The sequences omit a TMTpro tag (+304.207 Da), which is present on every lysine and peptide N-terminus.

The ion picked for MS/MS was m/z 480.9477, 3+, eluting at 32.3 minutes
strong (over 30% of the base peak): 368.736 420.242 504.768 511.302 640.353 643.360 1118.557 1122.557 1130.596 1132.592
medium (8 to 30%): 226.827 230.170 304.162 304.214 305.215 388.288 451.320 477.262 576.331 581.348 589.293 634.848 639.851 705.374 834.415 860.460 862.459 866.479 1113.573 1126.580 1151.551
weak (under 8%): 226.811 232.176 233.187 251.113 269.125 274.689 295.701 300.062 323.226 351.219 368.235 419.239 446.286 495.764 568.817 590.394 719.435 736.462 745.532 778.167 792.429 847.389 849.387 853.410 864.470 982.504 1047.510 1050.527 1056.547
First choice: N(+0.98)GVEERK
Conf.: 99%
Other candidates: none in contention
Modifications: deamidation on N1 | Calculated mass: 1439.8229 Da | Mass error: -1.2 ppm | Backbone bonds with an ion: 6 of 6 | Order not shown by the fragments: none
Labelled peaks: y2-NH3^2 295.701, y2^2 304.214, intact tag 305.215, y3^2 368.736, b1 420.242, y1 451.320, b2 477.262, b6^2 495.764, y6^2 511.302, b3 576.331, y2-NH3 590.394, b4 705.374, y3-NH3 719.435, y3 736.462, b5 834.415

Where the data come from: Proteolysis: trypsin. The mass spectrometer used for acquisition was Orbitrap Fusion Lumos.